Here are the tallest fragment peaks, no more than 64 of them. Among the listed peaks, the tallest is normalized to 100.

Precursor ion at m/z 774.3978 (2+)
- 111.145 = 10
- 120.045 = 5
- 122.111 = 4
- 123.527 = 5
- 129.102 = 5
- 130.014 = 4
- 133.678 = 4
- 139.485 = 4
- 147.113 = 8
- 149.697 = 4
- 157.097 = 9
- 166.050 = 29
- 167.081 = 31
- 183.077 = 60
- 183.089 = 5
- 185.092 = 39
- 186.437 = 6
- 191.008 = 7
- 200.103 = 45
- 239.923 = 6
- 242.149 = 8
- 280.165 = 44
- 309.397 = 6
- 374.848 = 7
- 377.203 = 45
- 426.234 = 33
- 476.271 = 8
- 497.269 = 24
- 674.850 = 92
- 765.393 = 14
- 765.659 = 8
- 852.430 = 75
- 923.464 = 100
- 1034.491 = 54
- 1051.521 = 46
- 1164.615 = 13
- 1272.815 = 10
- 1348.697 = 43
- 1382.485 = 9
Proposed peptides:
  AQPSIQASSTTVTEK (confidence 0.99)
Calculated mass: 1546.7839 Da; Share of listed intensity explained: 81%; Cleavages seen: 9 of 14; From protein: Cell adhesion molecule CEACAM21 (CEACAM21, Q3KPI0); Position in protein: 145-159; Residues the ladder does not order: A1-Q2, P3-S4, S9-T11, T13-E14
Peak assignments:
129.102,y1-H2O
147.113,y1
157.097,int(PS-CO)
167.081,int(PS-H2O)
183.077,b2-NH3
185.092,int(PS)
200.103,b2
242.149,int(IQ)
377.203,y3
426.234,int(QPSI)
476.271,y4
497.269,b5
674.850,y13^2+
765.393,y7
852.430,y8
923.464,y9
1034.491,y10-NH3
1051.521,y10
1164.615,y11
1348.697,y13

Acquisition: Taxon: Homo sapiens. Peptide fragmentation: HCD.